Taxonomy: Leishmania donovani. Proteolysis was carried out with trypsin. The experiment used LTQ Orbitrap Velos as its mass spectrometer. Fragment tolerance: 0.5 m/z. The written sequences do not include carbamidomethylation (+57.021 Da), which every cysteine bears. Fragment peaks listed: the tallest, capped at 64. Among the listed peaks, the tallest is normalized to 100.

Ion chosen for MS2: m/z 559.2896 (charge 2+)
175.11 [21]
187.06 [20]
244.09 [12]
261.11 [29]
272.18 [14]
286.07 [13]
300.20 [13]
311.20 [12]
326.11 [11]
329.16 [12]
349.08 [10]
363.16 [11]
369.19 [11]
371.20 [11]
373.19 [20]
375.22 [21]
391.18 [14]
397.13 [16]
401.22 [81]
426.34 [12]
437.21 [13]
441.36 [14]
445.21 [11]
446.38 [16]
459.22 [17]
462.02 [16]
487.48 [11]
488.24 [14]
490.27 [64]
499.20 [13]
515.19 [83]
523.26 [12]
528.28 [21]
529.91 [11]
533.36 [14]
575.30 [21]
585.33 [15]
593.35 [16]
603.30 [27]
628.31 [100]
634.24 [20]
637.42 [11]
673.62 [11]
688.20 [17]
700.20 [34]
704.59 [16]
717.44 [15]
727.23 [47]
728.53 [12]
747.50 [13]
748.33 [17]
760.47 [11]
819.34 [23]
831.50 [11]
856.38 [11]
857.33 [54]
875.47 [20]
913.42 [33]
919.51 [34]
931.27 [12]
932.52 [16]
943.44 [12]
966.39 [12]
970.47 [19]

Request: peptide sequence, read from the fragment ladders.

Neutral mass 1116.565 Da (precursor m/z 559.2896, 2+).

Series: y; read from: C-terminus; start: water plus a proton (19.018):
y1 175.11: +156.09 = R
y3 401.22: +226.11 = possibly E + P, or L/I + L/I (order not shown)
y4 515.19: +113.97 = N
y5 628.31: +113.12 = L/I
y6 727.23: +98.92 = V
y7 856.38: +129.15 = E
y8 913.42: +57.04 = G
Remaining mass between the last y ion and MH+: 204.15 = possibly F + G, or G + M(+15.99) (order not shown)

Reading the b ions from the N-terminus, with a proton (1.007) as the start:
b? 391.18: +390.17 = an unresolved gap
b? 490.27: +99.09 = V
b? 603.30: +113.03 = L/I
b? 717.44: +114.14 = N
b? 943.44: +226.00 = possibly E + P, or L/I + L/I (order not shown)
Last b ion to whole peptide (MH+, less water): 156.12 = R

The steps fix [204.15 Da]GEVLN[226.00 Da]R, where a mass stands for residues that they leave open. L = Leu or Ile.

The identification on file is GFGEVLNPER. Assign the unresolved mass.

GF weighs 204.090, for the gap of 204.15.
PE weighs 226.095, for the gap of 226.00.
Peptide mass: 1116.556 Da (calculated).

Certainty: 99%
Ion assignments: 628.31 (y5), 515.19 (y4), 401.22 (y3), 490.27 (b5), 727.23 (y6), 913.42 (y8), 603.30 (b6), 175.11 (y1), 373.19 (b4-18), 187.06 (b2-18), 585.33 (b6-18), 717.44 (b7), 391.18 (b4), 943.44 (b9), 244.09 (b3-18), 363.16 (a4), 856.38 (y7)